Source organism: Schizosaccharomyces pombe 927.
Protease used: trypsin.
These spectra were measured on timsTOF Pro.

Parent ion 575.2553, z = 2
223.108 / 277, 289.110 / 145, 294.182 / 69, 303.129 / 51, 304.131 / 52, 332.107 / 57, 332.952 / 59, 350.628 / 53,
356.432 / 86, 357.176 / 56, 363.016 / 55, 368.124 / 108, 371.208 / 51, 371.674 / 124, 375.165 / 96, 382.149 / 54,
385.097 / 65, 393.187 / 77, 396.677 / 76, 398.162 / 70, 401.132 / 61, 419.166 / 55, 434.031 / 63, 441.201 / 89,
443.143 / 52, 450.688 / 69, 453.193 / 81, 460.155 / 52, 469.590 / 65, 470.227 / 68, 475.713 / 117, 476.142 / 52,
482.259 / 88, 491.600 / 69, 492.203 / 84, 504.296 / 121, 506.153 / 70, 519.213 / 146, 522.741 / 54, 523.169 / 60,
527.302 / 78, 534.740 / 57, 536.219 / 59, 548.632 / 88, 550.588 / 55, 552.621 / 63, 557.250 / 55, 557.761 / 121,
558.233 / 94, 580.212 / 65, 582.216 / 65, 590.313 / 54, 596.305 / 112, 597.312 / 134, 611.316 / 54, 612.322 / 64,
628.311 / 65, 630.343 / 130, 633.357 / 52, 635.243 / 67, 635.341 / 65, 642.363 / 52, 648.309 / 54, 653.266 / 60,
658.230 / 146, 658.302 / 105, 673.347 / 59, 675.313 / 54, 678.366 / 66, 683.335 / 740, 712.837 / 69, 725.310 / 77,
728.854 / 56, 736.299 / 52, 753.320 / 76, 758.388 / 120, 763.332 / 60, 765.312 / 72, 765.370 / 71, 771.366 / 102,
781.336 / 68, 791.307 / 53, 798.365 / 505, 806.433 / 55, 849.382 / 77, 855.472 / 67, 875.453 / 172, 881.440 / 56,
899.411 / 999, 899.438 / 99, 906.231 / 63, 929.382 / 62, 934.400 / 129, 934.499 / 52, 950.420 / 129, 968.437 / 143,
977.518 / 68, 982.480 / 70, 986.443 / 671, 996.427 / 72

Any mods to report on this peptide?
No, there is none to report.

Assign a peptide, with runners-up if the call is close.
1. YSTDSNSTFK (confidence 99%)

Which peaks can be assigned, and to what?
899.411 = y8, 683.335 = y6, 986.443 = y9, 798.365 = y7, 223.108 = a2, 968.437 = y9-18, 596.305 = y5, 441.201 = y8-18^2+, 482.259 = y4, 294.182 = y2, 781.336 = y7-17, 303.129 = internal NST

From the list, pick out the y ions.
y2, y4, y5, y6, y7, y8 and y9.

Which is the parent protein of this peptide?
Serine palmitoyltransferase 2 (lcb2, Q09925), residues 172 to 181.

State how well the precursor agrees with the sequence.
theoretical_mz=575.2566; error=-2.2 ppm.

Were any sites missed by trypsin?
No missed cleavages.